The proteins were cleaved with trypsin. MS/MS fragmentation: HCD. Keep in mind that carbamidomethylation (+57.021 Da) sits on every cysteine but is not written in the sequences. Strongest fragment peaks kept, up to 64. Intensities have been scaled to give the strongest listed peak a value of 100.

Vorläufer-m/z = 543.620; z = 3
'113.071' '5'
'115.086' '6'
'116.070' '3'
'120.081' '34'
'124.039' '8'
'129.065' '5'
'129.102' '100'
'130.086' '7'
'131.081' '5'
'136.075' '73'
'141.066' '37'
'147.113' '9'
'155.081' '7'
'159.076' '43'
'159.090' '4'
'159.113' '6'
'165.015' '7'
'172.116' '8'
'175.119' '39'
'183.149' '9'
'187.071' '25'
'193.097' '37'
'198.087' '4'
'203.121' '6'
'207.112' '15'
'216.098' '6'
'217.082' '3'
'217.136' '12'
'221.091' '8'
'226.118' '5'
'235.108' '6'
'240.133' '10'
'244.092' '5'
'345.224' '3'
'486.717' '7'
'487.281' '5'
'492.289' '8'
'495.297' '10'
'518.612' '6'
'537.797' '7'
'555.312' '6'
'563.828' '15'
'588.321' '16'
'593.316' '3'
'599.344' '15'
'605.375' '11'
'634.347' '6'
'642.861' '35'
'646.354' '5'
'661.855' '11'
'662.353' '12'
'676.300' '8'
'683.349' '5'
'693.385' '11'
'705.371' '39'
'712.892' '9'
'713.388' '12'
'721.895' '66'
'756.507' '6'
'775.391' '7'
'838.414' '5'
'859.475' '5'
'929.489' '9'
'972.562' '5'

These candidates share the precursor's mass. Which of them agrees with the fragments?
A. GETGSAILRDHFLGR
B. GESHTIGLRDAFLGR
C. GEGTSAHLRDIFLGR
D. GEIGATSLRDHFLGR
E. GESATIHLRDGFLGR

(C)
For the b and y ions, the match counts are 8 for A, 5 for B, 12 for C, 5 for D and 6 for E.

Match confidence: high
What each peak is: 120.08 -> imm. F, 159.08 -> a2, 175.12 -> y1, 187.07 -> b2, 216.10 -> a3, 244.09 -> b3, 345.22 -> y3, 492.29 -> y4, 495.30 -> y8(2+), 555.31 -> y9-17(2+), 563.83 -> y9(2+), 599.34 -> y10(2+), 605.38 -> y5, 634.35 -> y11-17(2+), 642.86 -> y11(2+), 693.39 -> y12(2+), 712.89 -> y13-18(2+), 713.39 -> y13-17(2+), 721.90 -> y13(2+), 859.48 -> y7-17, 972.56 -> y8-17